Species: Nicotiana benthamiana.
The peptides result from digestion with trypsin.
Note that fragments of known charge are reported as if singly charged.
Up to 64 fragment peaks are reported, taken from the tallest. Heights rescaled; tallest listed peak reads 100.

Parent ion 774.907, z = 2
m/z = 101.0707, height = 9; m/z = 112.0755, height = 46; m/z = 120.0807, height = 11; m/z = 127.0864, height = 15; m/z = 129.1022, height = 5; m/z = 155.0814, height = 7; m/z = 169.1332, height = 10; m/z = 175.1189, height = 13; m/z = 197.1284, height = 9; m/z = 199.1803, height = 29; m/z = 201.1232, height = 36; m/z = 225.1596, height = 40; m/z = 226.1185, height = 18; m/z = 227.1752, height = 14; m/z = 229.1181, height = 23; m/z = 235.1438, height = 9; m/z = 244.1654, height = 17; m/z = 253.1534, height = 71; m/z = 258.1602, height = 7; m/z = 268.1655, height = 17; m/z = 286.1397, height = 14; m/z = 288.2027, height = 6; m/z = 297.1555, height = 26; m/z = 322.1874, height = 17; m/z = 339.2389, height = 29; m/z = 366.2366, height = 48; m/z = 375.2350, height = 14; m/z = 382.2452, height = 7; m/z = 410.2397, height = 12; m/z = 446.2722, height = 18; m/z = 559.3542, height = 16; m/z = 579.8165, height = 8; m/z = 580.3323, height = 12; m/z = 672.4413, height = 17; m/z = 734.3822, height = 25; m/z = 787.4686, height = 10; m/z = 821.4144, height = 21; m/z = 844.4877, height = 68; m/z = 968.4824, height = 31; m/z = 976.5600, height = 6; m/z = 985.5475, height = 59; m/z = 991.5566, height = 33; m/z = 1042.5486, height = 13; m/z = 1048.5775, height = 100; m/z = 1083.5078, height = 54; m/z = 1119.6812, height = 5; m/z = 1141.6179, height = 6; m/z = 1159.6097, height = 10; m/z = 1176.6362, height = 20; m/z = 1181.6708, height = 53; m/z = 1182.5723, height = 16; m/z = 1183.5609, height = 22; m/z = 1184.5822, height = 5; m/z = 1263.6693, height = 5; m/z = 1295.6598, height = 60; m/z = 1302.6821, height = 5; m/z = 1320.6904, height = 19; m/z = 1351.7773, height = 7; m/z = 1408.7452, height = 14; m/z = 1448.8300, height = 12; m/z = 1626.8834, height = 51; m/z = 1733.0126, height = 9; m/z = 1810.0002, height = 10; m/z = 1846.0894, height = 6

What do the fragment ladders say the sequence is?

Precursor neutral mass is 1547.799 Da (m/z 774.907, charge state 2+).

y ladder from the C-terminus, baseline water + proton = 19.018:
y1 175.1189: +156.1011 = R
y2 288.2027: +113.0838 = L/I
y3 375.2350: +87.0323 = S
y4 446.2722: +71.0372 = A
y5 559.3542: +113.0820 = L/I
y6 672.4413: +113.0871 = L/I
y7 787.4686: +115.0273 = D
y8 844.4877: +57.0191 = G
y9 991.5566: +147.0689 = F
y10 1048.5775: +57.0209 = G
y11 1176.6362: +128.0587 = Q
y12 1263.6693: +87.0331 = S
y13 1320.6904: +57.0211 = G
Spacing between the final y ion and MH+: 228.12 = possibly D + L/I, or E + V (order not shown)

b series from the N-terminal end, starting value H+ (1.007):
b2 229.1181: +228.1108 = possibly D + L/I, or E + V, or M + P (order not shown)
b3 286.1397: +57.0216 = G

Result: {228.1108}GSQGFGDLLASLR, incomplete where a mass is shown. L = Leu or Ile.

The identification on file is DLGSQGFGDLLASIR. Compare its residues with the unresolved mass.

DL weighs 228.111, for the gap of 228.1108.
Whole peptide: calculated 1547.794 Da, measured 1547.799.

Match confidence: 99%
Interpreted peaks:
175.12,y1
288.20,y2
375.24,y3
446.27,y4
559.35,y5
672.44,y6
787.47,y7
844.49,y8
991.56,y9
1048.58,y10
1176.64,y11
1263.67,y12
1320.69,y13
229.12,b2
286.14,b3
1159.61,y11-NH3
579.82,y11-H2O²⁺
1302.68,y13-H2O
201.12,a2
101.07,imm Q
120.08,imm F